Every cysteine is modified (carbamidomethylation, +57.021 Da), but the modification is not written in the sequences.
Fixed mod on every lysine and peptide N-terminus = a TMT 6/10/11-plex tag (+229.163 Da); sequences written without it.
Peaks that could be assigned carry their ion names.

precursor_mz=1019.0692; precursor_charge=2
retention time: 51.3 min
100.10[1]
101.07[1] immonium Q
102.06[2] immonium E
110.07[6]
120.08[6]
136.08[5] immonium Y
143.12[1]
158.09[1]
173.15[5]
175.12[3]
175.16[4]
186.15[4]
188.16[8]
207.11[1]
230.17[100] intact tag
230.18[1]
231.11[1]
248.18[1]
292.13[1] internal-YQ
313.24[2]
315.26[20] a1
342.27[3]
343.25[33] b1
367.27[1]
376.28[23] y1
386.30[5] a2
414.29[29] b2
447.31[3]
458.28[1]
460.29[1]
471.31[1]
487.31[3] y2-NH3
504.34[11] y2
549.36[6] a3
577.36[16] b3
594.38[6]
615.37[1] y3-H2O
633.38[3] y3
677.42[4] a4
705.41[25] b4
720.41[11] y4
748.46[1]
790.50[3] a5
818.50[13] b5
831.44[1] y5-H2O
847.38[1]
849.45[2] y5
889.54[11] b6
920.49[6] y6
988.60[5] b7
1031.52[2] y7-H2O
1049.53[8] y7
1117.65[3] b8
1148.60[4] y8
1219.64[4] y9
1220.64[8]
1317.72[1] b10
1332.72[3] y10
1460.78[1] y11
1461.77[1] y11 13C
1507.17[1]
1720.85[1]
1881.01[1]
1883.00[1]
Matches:
1. IAYQLAVEAESEQK, very strong
Molecular formula: C85[13C]8H151N19[15N]2O29; Error: +2.1 ppm; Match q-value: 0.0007; Protein: Coatomer subunit beta' (Copb2, O55029); Protein's organism: Mus musculus; Measured neutral mass: 2036.124 Da

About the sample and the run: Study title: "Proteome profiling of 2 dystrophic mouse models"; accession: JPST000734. Species: Mus musculus. The protein sample was treated with trypsin for digestion. The peptide ions were fragmented by HCD; the mass spectrometer was Q Exactive.